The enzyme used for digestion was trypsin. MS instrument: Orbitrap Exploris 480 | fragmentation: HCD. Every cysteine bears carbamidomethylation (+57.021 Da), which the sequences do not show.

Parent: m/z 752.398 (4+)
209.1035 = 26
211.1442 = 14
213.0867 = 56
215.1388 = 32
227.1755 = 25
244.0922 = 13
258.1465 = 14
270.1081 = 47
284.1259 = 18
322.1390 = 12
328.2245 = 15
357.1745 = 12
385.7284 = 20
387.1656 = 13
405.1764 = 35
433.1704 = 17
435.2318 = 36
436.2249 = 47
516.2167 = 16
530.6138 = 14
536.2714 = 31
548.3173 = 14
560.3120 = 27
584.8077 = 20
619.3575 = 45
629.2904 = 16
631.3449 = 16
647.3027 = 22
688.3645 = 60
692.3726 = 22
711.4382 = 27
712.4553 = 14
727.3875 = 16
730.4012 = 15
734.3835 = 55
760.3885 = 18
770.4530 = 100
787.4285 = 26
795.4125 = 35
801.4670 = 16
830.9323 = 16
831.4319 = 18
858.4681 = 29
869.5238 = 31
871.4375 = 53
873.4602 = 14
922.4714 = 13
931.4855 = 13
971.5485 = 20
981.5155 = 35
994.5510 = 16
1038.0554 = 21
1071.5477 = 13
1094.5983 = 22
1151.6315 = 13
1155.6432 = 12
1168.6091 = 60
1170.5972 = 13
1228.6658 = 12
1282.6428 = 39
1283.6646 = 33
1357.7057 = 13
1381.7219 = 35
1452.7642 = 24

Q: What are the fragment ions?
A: 435.23 y3+ +PYR | 548.32 y4+ +L | 619.36 y5+ +A | 734.38 y6+ +D | 871.44 y7+ +H | 436.22 y7++ | 1071.55 y9+ +SI | 1168.61 y10+ +P | 584.81 y10++ | 1282.64 y11+ +N | 1381.72 y12+ +V | 1452.76 y13+ +A | 795.41 y14++ +H | 530.61 y14+++ | 830.93 y15++ +A | 981.52 y18++ +TTV | 1038.06 y19++ +L | 692.37 y19+++ | 1094.60 y20++ +L | 922.47 y17-NH3++ | 270.11 internal-PDG | 322.14 internal-GYT | 328.22 internal-TLL | 433.17 internal-PDGY | 647.30 internal-PDGYTL | 831.43 y15++ M+1

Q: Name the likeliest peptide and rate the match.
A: ATPDGYTLLLTTVAHAVNPSIHDALPYR [almost certain]

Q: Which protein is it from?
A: Extra-cytoplasmic solute receptor (bugT, Q1LGP5), residues 87 to 114.

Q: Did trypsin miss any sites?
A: Zero.

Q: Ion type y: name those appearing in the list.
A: y3, y4, y5, y6, y7, y9, y10, y11, y12, y13, y14, y15, y18, y19 and y20.

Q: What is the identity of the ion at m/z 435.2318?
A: The ion y3+ accounts for m/z 435.2318: the last 3 residues (PYR), charge 1+.